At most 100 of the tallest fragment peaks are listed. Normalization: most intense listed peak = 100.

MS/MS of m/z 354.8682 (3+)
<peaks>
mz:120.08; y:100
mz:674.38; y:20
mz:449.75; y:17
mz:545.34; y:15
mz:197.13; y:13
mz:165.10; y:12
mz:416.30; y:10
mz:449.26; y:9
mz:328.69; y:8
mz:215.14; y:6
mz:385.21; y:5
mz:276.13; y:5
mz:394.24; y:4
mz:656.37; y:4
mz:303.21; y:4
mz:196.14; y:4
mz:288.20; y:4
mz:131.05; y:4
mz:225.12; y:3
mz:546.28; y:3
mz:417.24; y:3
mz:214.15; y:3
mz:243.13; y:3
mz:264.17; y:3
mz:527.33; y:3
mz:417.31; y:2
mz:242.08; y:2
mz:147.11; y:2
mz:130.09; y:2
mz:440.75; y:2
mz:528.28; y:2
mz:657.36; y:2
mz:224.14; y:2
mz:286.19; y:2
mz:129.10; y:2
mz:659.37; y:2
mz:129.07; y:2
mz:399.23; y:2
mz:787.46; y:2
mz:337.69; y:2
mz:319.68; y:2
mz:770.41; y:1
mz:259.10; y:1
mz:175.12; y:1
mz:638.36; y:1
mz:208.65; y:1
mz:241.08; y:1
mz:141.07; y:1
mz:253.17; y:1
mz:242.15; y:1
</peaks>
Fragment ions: 147.11 [y1 +K], 303.21 [y2 +R], 416.30 [y3 +L], 208.65 [y3^2], 545.34 [y4 +E], 674.38 [y5 +E], 337.69 [y5^2], 787.46 [y6 +L], 394.24 [y6^2], 276.13 [b2 +FQ], 129.10 [y1-H2O], 130.09 [y1-NH3], 286.19 [y2-NH3], 527.33 [y4-H2O], 264.17 [y4-H2O^2], 656.37 [y5-H2O], 328.69 [y5-H2O^2], 449.26 [y7-H2O^2], 449.75 [y7-NH3^2], 214.15 [int QL-CO], 215.14 [int LE-CO], 225.12 [int LE-H2O], 242.15 [int QL], 243.13 [int LE], 399.23 [int ELR], 120.08 [imm F]
Sequences that fit:
1. FQLEELRK	confident
Precursor mass error: -3.9 ppm | Intensity explained: 76% | Source protein: Ataxin-2-like protein (ATXN2L, Q8WWM7) | Order not shown by the fragments: F1-Q2

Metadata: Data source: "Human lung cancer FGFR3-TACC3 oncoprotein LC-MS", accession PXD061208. Derived from Homo sapiens. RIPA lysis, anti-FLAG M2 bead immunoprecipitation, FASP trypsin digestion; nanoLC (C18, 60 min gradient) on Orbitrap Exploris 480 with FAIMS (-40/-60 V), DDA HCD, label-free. Conditions of this sample: strain: A549; material: cell lysate immunoprecipitate; genotype: FGFR3 overexpression; extract: anti-FLAG immunoprecipitation. Protein cleavage by trypsin. How were the spectra acquired? On Orbitrap Exploris 480, using HCD.